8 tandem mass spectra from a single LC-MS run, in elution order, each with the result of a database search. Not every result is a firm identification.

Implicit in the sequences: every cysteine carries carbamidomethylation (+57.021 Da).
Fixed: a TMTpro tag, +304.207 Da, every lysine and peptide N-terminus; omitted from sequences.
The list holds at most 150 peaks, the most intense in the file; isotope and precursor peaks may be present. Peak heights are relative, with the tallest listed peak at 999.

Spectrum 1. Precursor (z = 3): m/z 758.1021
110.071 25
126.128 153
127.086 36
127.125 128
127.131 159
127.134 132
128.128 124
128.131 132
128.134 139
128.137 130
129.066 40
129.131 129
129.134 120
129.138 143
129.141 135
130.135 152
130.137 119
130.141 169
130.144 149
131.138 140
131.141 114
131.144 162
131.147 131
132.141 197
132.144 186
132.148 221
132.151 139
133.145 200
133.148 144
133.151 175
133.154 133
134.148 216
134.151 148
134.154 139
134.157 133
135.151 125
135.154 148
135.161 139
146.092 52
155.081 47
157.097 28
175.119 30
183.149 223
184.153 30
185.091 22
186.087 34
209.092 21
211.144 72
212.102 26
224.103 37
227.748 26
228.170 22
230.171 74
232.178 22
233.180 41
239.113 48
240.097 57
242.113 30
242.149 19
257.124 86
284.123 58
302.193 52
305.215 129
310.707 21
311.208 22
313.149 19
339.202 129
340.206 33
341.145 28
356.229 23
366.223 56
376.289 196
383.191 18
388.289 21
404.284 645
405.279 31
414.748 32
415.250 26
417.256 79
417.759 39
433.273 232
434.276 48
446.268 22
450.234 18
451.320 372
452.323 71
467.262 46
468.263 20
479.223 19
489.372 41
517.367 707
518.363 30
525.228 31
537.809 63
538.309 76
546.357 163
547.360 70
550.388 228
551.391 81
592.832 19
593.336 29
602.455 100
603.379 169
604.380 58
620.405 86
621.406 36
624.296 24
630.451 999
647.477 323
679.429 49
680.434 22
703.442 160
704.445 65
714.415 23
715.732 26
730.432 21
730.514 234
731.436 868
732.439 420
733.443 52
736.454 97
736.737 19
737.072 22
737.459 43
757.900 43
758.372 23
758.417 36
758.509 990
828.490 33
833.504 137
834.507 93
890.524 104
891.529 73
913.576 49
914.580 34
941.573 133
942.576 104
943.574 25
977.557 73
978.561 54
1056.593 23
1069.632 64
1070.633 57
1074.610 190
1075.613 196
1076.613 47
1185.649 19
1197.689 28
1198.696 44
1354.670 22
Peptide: QLGQPIQQPSGPGEVK with an M+1 precursor
Reliability: 0.99
PTMs: only the fixed ones; Chemical formula: C88[13C]14H169N23[15N]4O30; Measured neutral mass: 2271.284 Da (M+1 peak)
Assignments: 126.128 is reporter ion; 127.125 is reporter ion; 127.131 is reporter ion; 127.134 is reporter ion; 128.128 is reporter ion; 128.131 is reporter ion; 128.134 is reporter ion; 128.137 is reporter ion; 129.131 is reporter ion; 129.134 is reporter ion; 129.138 is reporter ion; 129.141 is reporter ion; 130.135 is reporter ion; 130.137 is reporter ion; 130.141 is reporter ion; 130.144 is reporter ion; 131.138 is reporter ion; 131.141 is reporter ion; 131.144 is reporter ion; 131.147 is reporter ion; 132.141 is reporter ion; 132.144 is reporter ion; 132.148 is reporter ion; 132.151 is reporter ion; 133.145 is reporter ion; 133.148 is reporter ion; 133.151 is reporter ion; 133.154 is reporter ion; 134.148 is reporter ion; 134.151 is reporter ion; 134.154 is reporter ion; 134.157 is reporter ion; 135.151 is reporter ion; 135.154 is reporter ion; 135.161 is reporter ion; 212.102 is internal-GPG; 224.103 is internal-PSG-H2O; 242.113 is internal-PSG; 284.123 is internal-PGE; 305.215 is cleaved tag; 313.149 is internal-QPS; 339.202 is internal-QPI; 340.206 is internal-QPI M+1; 341.145 is internal-GPGE; 383.191 is internal-PGEV; 405.279 is a1; 417.256 is y5++; 417.759 is y5++ M+1; 433.273 is b1; 434.276 is b1 M+1; 451.320 is y1; 452.323 is y1 M+1; 467.262 is internal-QPIQ; 468.263 is internal-QPIQ M+1; 518.363 is a2; 525.228 is internal-PSGPGE; 537.809 is y8++; 538.309 is y8++ M+1; 546.357 is b2; 547.360 is b2 M+1; 550.388 is y2; 551.391 is y2 M+1; 592.832 is y9-H2O++; 593.336 is y9-H2O++ M+1; 603.379 is b3; 604.380 is b3 M+1; 679.429 is y3; 680.434 is y3 M+1; 703.442 is a4; 704.445 is a4 M+1; 714.415 is b4-NH3; 731.436 is b4; 732.439 is b4 M+1; 733.443 is b4 M+2; 736.454 is y4; 737.459 is y4 M+1; 828.490 is b5; 833.504 is y5; 834.507 is y5 M+1; 890.524 is y6; 891.529 is y6 M+1; 913.576 is a6; 914.580 is a6 M+1; 941.573 is b6; 942.576 is b6 M+1; 943.574 is b6 M+2; 977.557 is y7; 978.561 is y7 M+1; 1056.593 is y8-H2O; 1069.632 is b7; 1070.633 is b7 M+1; 1074.610 is y8; 1075.613 is y8 M+1; 1076.613 is y8 M+2; 1185.649 is y9-NH3; 1197.689 is b8; 1198.696 is b8 M+1

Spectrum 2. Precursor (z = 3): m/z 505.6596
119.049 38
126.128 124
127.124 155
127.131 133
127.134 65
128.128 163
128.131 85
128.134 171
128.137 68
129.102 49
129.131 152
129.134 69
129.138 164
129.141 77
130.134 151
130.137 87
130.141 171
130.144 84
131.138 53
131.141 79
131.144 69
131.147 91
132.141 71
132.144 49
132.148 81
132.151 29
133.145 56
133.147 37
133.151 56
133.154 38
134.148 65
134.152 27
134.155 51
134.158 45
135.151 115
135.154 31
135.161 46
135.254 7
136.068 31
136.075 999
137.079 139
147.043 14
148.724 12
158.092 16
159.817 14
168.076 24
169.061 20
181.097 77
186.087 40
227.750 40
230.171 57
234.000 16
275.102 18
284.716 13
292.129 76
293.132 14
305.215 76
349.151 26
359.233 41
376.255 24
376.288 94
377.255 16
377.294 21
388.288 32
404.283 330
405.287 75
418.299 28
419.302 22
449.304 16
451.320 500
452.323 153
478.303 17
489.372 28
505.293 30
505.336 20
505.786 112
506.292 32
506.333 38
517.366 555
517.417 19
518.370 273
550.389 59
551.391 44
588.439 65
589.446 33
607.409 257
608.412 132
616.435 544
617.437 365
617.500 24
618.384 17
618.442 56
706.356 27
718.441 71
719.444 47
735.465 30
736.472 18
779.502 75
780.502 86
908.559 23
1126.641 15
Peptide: VLVYQGVK with an M+1 precursor
Reliability: 0.99
PTMs: only the fixed ones; Chemical formula: C59[13C]14H122N12[15N]4O17; Measured neutral mass: 1513.957 Da (M+1 peak)
Assignments: 126.128 is reporter ion; 127.124 is reporter ion; 127.131 is reporter ion; 127.134 is reporter ion; 128.128 is reporter ion; 128.131 is reporter ion; 128.134 is reporter ion; 128.137 is reporter ion; 129.131 is reporter ion; 129.134 is reporter ion; 129.138 is reporter ion; 129.141 is reporter ion; 130.134 is reporter ion; 130.137 is reporter ion; 130.141 is reporter ion; 130.144 is reporter ion; 131.138 is reporter ion; 131.141 is reporter ion; 131.144 is reporter ion; 131.147 is reporter ion; 132.141 is reporter ion; 132.144 is reporter ion; 132.148 is reporter ion; 132.151 is reporter ion; 133.145 is reporter ion; 133.147 is reporter ion; 133.151 is reporter ion; 133.154 is reporter ion; 134.148 is reporter ion; 134.152 is reporter ion; 134.155 is reporter ion; 134.158 is reporter ion; 135.151 is reporter ion; 135.154 is reporter ion; 135.161 is reporter ion; 136.075 is Imm-Y; 137.079 is Imm-Y M+1; 158.092 is internal-QG-CO; 186.087 is internal-QG; 292.129 is internal-YQ; 293.132 is internal-YQ M+1; 305.215 is cleaved tag; 349.151 is internal-YQG; 376.288 is a1; 377.294 is a1 M+1; 404.283 is b1; 405.287 is b1 M+1; 451.320 is y1; 452.323 is y1 M+1; 489.372 is a2; 517.366 is b2; 518.370 is b2 M+1; 550.389 is y2; 551.391 is y2 M+1; 588.439 is a3; 589.446 is a3 M+1; 607.409 is y3; 608.412 is y3 M+1; 616.435 is b3; 617.437 is b3 M+1; 618.442 is b3 M+2; 718.441 is y4-NH3; 719.444 is y4-NH3 M+1; 735.465 is y4; 736.472 is y4 M+1; 779.502 is b4; 780.502 is b4 M+1

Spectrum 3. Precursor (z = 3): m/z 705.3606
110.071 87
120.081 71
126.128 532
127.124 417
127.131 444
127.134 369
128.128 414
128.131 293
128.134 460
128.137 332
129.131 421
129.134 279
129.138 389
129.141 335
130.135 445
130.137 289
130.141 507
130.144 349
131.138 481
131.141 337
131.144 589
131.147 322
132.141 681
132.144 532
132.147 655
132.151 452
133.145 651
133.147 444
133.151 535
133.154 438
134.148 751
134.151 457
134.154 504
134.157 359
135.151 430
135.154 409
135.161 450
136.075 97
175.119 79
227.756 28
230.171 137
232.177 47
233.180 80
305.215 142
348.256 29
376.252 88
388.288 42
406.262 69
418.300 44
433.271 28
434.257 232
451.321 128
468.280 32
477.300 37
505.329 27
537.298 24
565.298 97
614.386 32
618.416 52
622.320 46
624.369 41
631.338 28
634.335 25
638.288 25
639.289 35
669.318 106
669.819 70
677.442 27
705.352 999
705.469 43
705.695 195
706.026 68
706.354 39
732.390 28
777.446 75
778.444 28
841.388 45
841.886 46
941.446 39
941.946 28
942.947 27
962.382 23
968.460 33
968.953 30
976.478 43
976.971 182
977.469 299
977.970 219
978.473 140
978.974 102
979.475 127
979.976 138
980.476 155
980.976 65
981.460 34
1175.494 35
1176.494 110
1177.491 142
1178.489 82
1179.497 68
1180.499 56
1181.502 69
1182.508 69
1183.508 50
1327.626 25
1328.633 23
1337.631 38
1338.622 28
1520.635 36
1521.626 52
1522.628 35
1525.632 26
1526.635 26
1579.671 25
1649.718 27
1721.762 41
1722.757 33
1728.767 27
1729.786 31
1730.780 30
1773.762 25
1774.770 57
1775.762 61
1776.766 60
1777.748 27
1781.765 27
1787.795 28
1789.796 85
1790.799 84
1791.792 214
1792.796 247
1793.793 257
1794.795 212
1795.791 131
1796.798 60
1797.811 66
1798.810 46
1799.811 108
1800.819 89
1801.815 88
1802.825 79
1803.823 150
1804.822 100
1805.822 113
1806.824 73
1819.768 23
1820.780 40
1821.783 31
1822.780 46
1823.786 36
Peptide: ATFYGEQVDYYK + a sodium ion in place of a proton (+21.982 Da) (site open)
Reliability: 0.40
Measured neutral mass: 2113.060 Da
Assignments: 120.081 is Imm-F; 126.128 is reporter ion; 127.124 is reporter ion; 127.131 is reporter ion; 127.134 is reporter ion; 128.128 is reporter ion; 128.131 is reporter ion; 128.134 is reporter ion; 128.137 is reporter ion; 129.131 is reporter ion; 129.134 is reporter ion; 129.138 is reporter ion; 129.141 is reporter ion; 130.135 is reporter ion; 130.137 is reporter ion; 130.141 is reporter ion; 130.144 is reporter ion; 131.138 is reporter ion; 131.141 is reporter ion; 131.144 is reporter ion; 131.147 is reporter ion; 132.141 is reporter ion; 132.144 is reporter ion; 132.147 is reporter ion; 132.151 is reporter ion; 133.145 is reporter ion; 133.147 is reporter ion; 133.151 is reporter ion; 133.154 is reporter ion; 134.148 is reporter ion; 134.151 is reporter ion; 134.154 is reporter ion; 134.157 is reporter ion; 135.151 is reporter ion; 135.154 is reporter ion; 135.161 is reporter ion; 136.075 is Imm-Y; 305.215 is cleaved tag; 348.256 is a1; 376.252 is b1; 451.321 is y1; 477.300 is b2; 614.386 is y2; 624.369 is b3; 777.446 is y3; 778.444 is y3 M+1; 1327.626 is y8; 1328.633 is y8 M+1; 1337.631 is b9

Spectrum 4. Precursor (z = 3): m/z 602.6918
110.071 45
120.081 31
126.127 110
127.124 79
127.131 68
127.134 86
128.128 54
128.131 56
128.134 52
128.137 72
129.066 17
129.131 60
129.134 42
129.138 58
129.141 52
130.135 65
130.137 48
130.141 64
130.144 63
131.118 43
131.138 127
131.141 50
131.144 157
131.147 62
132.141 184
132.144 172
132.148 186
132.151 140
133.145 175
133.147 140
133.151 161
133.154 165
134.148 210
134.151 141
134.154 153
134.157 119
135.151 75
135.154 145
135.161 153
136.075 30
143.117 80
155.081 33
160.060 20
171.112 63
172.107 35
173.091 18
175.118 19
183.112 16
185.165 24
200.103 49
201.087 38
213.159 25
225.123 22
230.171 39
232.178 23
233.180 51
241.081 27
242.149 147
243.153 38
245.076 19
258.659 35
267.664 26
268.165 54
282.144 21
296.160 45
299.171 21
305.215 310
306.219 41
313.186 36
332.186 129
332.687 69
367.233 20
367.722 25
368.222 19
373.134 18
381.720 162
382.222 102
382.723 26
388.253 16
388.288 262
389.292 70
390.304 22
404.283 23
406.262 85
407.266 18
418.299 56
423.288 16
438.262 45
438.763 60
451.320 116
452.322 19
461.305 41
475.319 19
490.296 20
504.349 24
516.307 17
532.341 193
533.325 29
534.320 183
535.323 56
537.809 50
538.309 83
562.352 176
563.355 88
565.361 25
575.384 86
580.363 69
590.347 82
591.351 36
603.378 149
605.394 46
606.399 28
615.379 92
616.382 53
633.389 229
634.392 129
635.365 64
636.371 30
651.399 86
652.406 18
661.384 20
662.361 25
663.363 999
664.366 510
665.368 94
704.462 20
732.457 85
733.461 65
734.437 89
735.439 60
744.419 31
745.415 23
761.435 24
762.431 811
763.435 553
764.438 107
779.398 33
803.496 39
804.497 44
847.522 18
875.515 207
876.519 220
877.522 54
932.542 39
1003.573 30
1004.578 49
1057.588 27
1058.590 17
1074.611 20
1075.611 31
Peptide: no reliable match
Measured neutral mass: 1805.054 Da

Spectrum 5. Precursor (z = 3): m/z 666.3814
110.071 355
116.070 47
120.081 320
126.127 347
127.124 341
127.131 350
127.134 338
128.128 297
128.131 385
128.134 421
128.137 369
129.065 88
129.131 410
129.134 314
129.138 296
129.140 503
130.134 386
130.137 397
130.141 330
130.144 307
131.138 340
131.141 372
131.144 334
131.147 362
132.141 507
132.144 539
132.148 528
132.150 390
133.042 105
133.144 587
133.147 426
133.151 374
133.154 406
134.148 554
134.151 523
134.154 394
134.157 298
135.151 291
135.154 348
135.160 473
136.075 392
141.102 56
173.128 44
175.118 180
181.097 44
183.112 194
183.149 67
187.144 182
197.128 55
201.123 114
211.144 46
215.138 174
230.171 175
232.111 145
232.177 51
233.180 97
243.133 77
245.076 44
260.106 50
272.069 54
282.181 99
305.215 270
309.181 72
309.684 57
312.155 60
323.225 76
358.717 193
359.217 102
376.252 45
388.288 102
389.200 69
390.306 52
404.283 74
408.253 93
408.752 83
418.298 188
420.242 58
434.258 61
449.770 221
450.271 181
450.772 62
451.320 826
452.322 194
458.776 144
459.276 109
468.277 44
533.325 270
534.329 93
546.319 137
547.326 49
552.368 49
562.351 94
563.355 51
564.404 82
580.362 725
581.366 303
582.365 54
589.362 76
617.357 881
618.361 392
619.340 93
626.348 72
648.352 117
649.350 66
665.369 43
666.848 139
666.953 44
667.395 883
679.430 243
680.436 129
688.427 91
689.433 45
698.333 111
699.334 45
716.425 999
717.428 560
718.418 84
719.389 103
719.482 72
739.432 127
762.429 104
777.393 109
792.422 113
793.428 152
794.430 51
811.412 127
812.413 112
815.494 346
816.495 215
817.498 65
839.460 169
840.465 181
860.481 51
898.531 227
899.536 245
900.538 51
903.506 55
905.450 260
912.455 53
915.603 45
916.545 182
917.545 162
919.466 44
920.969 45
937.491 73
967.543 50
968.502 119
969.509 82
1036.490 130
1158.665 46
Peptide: PSGAVVTLECVEK
Reliability: 0.99
PTMs: only the fixed ones; Chemical formula: C75[13C]14H151N17[15N]4O27S; Measured neutral mass: 1996.122 Da
Assignments: 126.127 is reporter ion; 127.124 is reporter ion; 127.131 is reporter ion; 127.134 is reporter ion; 128.128 is reporter ion; 128.131 is reporter ion; 128.134 is reporter ion; 128.137 is reporter ion; 129.131 is reporter ion; 129.134 is reporter ion; 129.138 is reporter ion; 129.140 is reporter ion; 130.134 is reporter ion; 130.137 is reporter ion; 130.141 is reporter ion; 130.144 is reporter ion; 131.138 is reporter ion; 131.141 is reporter ion; 131.144 is reporter ion; 131.147 is reporter ion; 132.141 is reporter ion; 132.144 is reporter ion; 132.148 is reporter ion; 132.150 is reporter ion; 133.042 is Imm-C(cam); 133.144 is reporter ion; 133.147 is reporter ion; 133.151 is reporter ion; 133.154 is reporter ion; 134.148 is reporter ion; 134.151 is reporter ion; 134.154 is reporter ion; 134.157 is reporter ion; 135.151 is reporter ion; 135.154 is reporter ion; 135.160 is reporter ion; 305.215 is cleaved tag; 451.320 is y1; 452.322 is y1 M+1; 546.319 is b3; 547.326 is b3 M+1; 562.351 is y2-H2O; 563.355 is y2-H2O M+1; 580.362 is y2; 581.366 is y2 M+1; 582.365 is y2 M+2; 589.362 is a4; 617.357 is b4; 618.361 is b4 M+1; 679.430 is y3; 680.436 is y3 M+1; 688.427 is a5; 689.433 is a5 M+1; 716.425 is b5; 717.428 is b5 M+1; 815.494 is b6; 816.495 is b6 M+1; 817.498 is b6 M+2; 839.460 is y4; 840.465 is y4 M+1; 898.531 is b7-H2O; 899.536 is b7-H2O M+1; 900.538 is b7-H2O M+2; 916.545 is b7; 917.545 is b7 M+1; 968.502 is y5; 969.509 is y5 M+1; 1158.665 is b9

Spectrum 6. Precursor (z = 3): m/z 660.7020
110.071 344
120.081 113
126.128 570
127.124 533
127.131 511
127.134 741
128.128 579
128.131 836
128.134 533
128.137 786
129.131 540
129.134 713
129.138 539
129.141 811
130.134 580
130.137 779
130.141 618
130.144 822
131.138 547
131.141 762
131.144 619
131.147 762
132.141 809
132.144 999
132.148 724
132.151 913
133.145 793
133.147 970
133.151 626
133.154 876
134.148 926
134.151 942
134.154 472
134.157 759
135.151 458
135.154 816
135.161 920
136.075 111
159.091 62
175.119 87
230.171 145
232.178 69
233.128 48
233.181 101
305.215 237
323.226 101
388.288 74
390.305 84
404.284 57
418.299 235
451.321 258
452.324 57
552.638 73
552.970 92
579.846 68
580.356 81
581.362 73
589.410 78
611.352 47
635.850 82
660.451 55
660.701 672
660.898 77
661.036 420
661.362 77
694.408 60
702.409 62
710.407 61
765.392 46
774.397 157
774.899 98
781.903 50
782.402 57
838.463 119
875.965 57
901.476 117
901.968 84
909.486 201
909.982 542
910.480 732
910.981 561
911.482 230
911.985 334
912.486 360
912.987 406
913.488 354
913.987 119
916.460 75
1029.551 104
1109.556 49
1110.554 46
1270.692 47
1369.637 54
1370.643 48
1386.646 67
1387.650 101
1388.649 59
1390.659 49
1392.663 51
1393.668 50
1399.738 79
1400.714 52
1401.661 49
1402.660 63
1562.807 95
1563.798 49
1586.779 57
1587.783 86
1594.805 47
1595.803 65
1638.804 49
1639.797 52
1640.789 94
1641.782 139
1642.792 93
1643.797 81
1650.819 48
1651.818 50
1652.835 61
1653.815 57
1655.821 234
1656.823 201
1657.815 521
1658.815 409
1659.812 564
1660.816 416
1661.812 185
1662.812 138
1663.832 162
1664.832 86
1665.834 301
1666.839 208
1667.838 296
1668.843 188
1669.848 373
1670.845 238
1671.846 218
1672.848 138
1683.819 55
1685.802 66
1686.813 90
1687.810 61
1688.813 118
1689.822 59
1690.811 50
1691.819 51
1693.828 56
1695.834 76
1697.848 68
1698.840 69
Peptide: LYEQILAENEK + a sodium ion in place of a proton (+21.982 Da) (site open)
Reliability: 0.90
Measured neutral mass: 1979.084 Da
Assignments: 126.128 is reporter ion; 127.124 is reporter ion; 127.131 is reporter ion; 127.134 is reporter ion; 128.128 is reporter ion; 128.131 is reporter ion; 128.134 is reporter ion; 128.137 is reporter ion; 129.131 is reporter ion; 129.134 is reporter ion; 129.138 is reporter ion; 129.141 is reporter ion; 130.134 is reporter ion; 130.137 is reporter ion; 130.141 is reporter ion; 130.144 is reporter ion; 131.138 is reporter ion; 131.141 is reporter ion; 131.144 is reporter ion; 131.147 is reporter ion; 132.141 is reporter ion; 132.144 is reporter ion; 132.148 is reporter ion; 132.151 is reporter ion; 133.145 is reporter ion; 133.147 is reporter ion; 133.151 is reporter ion; 133.154 is reporter ion; 134.148 is reporter ion; 134.151 is reporter ion; 134.154 is reporter ion; 134.157 is reporter ion; 135.151 is reporter ion; 135.154 is reporter ion; 135.161 is reporter ion; 136.075 is Imm-Y; 305.215 is cleaved tag; 390.305 is a1; 418.299 is b1; 451.321 is y1; 452.324 is y1 M+1; 580.356 is y2; 635.850 is y8++; 660.701 is parent+++; 661.036 is parent+++ M+1; 694.408 is y3; 710.407 is b3; 781.903 is y10++; 782.402 is y10++ M+1; 838.463 is b4; 916.460 is y5; 1029.551 is y6; 1270.692 is y8; 1399.738 is y9; 1562.807 is y10; 1563.798 is y10 M+1

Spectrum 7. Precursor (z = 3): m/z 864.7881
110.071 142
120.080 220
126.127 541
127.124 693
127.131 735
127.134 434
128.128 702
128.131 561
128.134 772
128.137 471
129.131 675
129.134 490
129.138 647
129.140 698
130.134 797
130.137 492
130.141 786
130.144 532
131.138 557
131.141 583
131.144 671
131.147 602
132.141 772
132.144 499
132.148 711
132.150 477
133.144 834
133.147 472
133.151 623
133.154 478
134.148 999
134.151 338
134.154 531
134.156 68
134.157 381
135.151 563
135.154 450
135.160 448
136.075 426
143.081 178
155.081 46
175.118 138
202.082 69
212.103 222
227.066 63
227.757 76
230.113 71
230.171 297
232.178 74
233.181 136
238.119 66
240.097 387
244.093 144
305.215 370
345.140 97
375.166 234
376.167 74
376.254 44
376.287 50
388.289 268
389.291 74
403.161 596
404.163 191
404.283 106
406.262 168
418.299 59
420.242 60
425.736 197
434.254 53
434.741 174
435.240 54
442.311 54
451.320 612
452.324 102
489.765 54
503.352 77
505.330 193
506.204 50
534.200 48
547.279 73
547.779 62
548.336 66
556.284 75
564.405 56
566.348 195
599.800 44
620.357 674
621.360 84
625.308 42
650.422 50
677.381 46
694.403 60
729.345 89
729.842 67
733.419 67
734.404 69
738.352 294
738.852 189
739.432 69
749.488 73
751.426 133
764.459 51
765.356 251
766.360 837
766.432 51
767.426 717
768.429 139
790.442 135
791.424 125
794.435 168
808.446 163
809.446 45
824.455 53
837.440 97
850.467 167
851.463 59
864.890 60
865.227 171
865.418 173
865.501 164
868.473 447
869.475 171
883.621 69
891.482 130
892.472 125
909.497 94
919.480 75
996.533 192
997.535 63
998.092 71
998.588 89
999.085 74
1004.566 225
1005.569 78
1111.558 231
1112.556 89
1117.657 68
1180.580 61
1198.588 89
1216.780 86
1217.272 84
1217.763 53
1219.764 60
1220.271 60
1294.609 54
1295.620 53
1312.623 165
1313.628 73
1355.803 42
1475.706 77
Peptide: no reliable match
Measured neutral mass: 2591.342 Da

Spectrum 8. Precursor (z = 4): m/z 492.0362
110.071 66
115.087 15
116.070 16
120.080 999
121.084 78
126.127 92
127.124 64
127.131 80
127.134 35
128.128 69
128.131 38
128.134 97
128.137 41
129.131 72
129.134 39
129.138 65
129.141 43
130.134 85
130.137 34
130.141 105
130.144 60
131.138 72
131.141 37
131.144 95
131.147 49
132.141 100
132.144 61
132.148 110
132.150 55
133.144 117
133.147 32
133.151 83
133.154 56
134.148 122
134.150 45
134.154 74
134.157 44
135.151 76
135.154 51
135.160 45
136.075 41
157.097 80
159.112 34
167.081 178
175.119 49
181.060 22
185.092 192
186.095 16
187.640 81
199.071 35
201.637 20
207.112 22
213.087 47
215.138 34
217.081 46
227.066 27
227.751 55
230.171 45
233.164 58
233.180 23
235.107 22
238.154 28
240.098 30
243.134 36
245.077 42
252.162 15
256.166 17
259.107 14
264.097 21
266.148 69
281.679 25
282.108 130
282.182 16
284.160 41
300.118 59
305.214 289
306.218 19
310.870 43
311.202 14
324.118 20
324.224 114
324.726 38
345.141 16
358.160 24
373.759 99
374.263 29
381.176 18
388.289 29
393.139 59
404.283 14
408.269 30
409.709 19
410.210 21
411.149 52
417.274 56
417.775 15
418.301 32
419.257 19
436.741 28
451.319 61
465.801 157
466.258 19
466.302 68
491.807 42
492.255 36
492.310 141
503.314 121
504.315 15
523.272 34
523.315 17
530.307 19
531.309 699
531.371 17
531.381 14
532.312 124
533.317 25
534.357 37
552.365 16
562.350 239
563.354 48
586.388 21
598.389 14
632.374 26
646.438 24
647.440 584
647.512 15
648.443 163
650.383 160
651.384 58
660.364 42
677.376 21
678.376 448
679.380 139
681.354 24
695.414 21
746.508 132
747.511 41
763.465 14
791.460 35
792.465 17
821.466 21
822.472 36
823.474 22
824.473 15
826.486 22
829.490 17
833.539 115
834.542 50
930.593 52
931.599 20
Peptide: PEFLEDPSVLT[Dehydrated]K
Reliability: 0.85
PTMs: dehydration on T11; Chemical formula: C79[13C]14H147N15[15N]4O26; Measured neutral mass: 1964.116 Da
Assignments: 120.080 is Imm-F; 121.084 is Imm-F M+1; 126.127 is reporter ion; 127.124 is reporter ion; 127.131 is reporter ion; 127.134 is reporter ion; 128.128 is reporter ion; 128.131 is reporter ion; 128.134 is reporter ion; 128.137 is reporter ion; 129.131 is reporter ion; 129.134 is reporter ion; 129.138 is reporter ion; 129.141 is reporter ion; 130.134 is reporter ion; 130.137 is reporter ion; 130.141 is reporter ion; 130.144 is reporter ion; 131.138 is reporter ion; 131.141 is reporter ion; 131.144 is reporter ion; 131.147 is reporter ion; 132.141 is reporter ion; 132.144 is reporter ion; 132.148 is reporter ion; 132.150 is reporter ion; 133.144 is reporter ion; 133.147 is reporter ion; 133.151 is reporter ion; 133.154 is reporter ion; 134.148 is reporter ion; 134.150 is reporter ion; 134.154 is reporter ion; 134.157 is reporter ion; 135.151 is reporter ion; 135.154 is reporter ion; 135.160 is reporter ion; 157.097 is internal-PS-CO; 167.081 is internal-PS-H2O; 185.092 is internal-PS; 186.095 is internal-PS M+1; 213.087 is internal-DP; 215.138 is internal-LE-CO; 217.081 is internal-ED-CO; 227.066 is internal-ED-H2O; 243.134 is internal-LE; 245.077 is internal-ED; 266.148 is internal-PSV-H2O; 282.108 is internal-DPS-H2O; 284.160 is internal-PSV; 300.118 is internal-DPS; 305.214 is cleaved tag; 306.218 is cleaved tag M+1; 324.224 is y3++; 324.726 is y3++ M+1; 358.160 is internal-LED; 373.759 is y4++; 374.263 is y4++ M+1; 408.269 is y5-H2O++; 417.274 is y5++; 417.775 is y5++ M+1; 451.319 is y1; 465.801 is y6++; 466.302 is y6++ M+1; 503.314 is a2; 504.315 is a2 M+1; 523.315 is y7++; 531.309 is b2; 532.312 is b2 M+1; 533.317 is b2 M+2; 534.357 is y2; 647.440 is y3; 648.443 is y3 M+1; 650.383 is a3; 651.384 is a3 M+1; 660.364 is b3-H2O; 678.376 is b3; 679.380 is b3 M+1; 746.508 is y4; 747.511 is y4 M+1; 763.465 is a4; 791.460 is b4; 792.465 is b4 M+1; 833.539 is y5; 834.542 is y5 M+1; 930.593 is y6; 931.599 is y6 M+1

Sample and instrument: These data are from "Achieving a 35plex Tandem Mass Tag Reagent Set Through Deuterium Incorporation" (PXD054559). The sample was obtained from Homo sapiens. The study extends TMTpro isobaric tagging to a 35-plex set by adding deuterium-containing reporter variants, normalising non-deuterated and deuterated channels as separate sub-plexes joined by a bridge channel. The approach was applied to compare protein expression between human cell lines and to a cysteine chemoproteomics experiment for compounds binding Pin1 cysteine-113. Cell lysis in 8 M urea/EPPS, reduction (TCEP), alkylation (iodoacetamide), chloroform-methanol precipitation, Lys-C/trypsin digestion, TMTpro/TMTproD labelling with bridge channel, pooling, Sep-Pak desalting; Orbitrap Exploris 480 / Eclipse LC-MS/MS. Recorded for this sample: material: cells. The digesting enzyme was trypsin. Which fragmentation method? HCD.